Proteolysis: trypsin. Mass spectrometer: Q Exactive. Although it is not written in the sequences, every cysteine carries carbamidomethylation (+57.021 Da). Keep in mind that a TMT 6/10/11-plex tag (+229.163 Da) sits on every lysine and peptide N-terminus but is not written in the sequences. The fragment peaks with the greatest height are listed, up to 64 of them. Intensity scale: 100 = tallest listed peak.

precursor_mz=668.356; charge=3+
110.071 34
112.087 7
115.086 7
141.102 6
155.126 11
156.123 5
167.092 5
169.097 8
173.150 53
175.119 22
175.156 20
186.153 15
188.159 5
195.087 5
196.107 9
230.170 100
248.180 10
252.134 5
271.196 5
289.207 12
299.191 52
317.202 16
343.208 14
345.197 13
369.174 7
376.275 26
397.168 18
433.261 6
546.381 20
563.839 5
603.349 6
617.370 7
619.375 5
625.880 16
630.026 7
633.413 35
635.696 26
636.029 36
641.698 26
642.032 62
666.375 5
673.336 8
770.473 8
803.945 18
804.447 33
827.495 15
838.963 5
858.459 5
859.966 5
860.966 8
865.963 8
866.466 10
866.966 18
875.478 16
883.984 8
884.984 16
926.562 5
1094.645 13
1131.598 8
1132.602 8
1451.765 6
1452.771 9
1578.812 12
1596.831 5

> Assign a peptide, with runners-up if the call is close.
S[Phospho]PSGDRPAVGHSGLK 99%

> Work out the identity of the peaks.
- 376.275: y(1)
- 546.381: y(3)
- 633.413: y(4)
- 770.473: y(5)
- 827.495: y(6)
- 926.562: y(7)
- 1094.645: y(9)
- 625.880: y(10)²⁺
- 803.945: y(14)²⁺
- 397.168: b(1)
- 617.370: y(10)-NH3²⁺
- 369.174: a(1)
- 635.696: p-H3PO4³⁺
- 110.071: imm H
- 112.087: imm R-NH3
- 230.170: intact tag
- 636.029: p-H3PO4³⁺ iso1
- 804.447: y(14)²⁺ iso1

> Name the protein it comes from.
Zinc finger CCCH domain-containing protein 3 (ZC3H3, Q8IXZ2), residues 414 to 428.

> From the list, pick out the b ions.
b1.

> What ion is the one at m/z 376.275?
m/z 376.275 is labelled y(1), which refers to the last residue (K), charge 1+.

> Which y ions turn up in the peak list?
y1, y3, y4, y5, y6, y7, y9, y10 and y14.